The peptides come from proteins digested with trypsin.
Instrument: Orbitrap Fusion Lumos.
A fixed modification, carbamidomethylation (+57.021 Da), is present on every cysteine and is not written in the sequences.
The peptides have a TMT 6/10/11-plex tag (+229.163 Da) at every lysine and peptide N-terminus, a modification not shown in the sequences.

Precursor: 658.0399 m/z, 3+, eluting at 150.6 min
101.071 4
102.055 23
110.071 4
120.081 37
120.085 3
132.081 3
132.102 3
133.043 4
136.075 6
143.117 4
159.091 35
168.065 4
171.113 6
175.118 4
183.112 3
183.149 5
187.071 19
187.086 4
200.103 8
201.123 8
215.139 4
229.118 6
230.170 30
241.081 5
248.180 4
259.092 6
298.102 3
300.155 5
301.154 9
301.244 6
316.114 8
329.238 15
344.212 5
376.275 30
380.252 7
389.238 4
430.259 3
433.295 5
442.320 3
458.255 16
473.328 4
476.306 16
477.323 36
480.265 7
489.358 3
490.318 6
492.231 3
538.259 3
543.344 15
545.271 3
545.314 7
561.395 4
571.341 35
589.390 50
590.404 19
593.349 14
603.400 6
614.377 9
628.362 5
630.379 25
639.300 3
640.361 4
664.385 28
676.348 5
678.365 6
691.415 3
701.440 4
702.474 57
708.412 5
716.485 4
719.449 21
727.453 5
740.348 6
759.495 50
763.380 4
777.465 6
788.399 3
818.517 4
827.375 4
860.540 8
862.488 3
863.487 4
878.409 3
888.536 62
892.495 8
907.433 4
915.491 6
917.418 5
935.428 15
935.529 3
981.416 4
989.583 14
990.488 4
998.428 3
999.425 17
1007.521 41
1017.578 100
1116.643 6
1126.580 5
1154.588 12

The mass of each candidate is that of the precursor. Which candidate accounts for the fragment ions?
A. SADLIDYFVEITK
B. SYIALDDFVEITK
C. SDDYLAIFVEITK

SYIALDDFVEITK, choice B. How many b and y ions match? 7 for A, 12 for B and 7 for C.

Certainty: 99%
What each peak is:
102.06 immonium E
120.08 immonium F
136.08 immonium Y
230.17 whole tag
300.16 int(ALD)
376.28 y(1)
477.32 y(2)
480.27 b(2)
590.40 y(3)
593.35 b(3)
664.39 b(4)
701.44 y(4)-H2O
719.45 y(4)
777.47 b(5)
818.52 y(5)
892.50 b(6)
1007.52 b(7)
1154.59 b(8)